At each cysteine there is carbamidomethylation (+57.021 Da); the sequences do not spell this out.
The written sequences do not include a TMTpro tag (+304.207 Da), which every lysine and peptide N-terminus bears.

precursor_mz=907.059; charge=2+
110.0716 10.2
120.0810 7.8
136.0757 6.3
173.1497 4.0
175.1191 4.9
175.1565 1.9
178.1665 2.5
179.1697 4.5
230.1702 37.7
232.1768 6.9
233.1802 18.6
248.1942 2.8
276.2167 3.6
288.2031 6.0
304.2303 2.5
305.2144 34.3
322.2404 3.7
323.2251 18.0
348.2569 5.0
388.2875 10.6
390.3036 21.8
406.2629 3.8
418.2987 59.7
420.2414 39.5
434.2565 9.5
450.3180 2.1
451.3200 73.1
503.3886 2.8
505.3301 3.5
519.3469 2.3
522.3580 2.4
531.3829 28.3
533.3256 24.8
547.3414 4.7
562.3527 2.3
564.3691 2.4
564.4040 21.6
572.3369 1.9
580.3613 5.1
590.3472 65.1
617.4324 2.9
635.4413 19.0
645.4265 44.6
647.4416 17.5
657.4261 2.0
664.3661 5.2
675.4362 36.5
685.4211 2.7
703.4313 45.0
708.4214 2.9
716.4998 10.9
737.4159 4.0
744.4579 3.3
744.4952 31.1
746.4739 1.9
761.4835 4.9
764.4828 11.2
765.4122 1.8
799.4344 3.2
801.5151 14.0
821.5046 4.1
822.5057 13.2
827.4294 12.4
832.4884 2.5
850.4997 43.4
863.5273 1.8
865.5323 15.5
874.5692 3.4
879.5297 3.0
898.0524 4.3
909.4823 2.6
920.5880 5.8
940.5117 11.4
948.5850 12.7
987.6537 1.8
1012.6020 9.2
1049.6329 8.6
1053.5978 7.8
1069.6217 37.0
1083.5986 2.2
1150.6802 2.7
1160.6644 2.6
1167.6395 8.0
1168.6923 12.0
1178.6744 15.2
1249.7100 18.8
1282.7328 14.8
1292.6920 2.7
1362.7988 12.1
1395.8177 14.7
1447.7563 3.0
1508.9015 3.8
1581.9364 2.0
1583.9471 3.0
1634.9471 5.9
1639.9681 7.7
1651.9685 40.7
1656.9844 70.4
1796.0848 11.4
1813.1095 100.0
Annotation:
  451.3200 y1 +K
  564.4040 y2 +L
  635.4413 y3 +A
  764.4828 y4 +E
  865.5323 y5 +T
  1012.6020 y6 +F
  1069.6217 y7 +G
  1168.6923 y8 +V
  1282.7328 y9 +N
  1395.8177 y10 +L
  418.2987 b1 +L
  531.3829 b2 +L
  645.4265 b3 +N
  744.4952 b4 +V
  801.5151 b5 +G
  948.5850 b6 +F
  1049.6329 b7 +T
  1178.6744 b8 +E
  1249.7100 b9 +A
  1362.7988 b10 +L
  746.4739 y4-H2O
  1150.6802 y8-H2O
  1160.6644 b8-H2O
  390.3036 a1
  503.3886 a2
  617.4324 a3
  716.4998 a4
  920.5880 a6
  898.0524 p-H2O++
  1813.1095 p
  120.0810 F immonium
  305.2144 cleaved tag
Peptide candidates:
#1 LLNVGFTEALK (prob. 99%)
Modifications: only the fixed ones | Molecular formula: C72[13C]14H143N15[15N]4O22 | Explained intensity: 48% | Cleavages seen: 10 of 10 | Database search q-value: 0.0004 | Protein's organism: Python bivittatus | Measured neutral mass: 1812.103 Da | Residues whose order the peaks leave open: none

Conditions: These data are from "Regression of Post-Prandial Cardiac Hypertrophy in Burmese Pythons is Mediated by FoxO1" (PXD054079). The origin of the sample is Python bivittatus. Recorded for this sample: material: heart ventricle tissue; mixed: pooled feeding timepoints (TMT multiplex). Enzymatic digestion was performed using trypsin. Recorded on Q Exactive HF-X. Note that fragments of known charge are reported as if singly charged.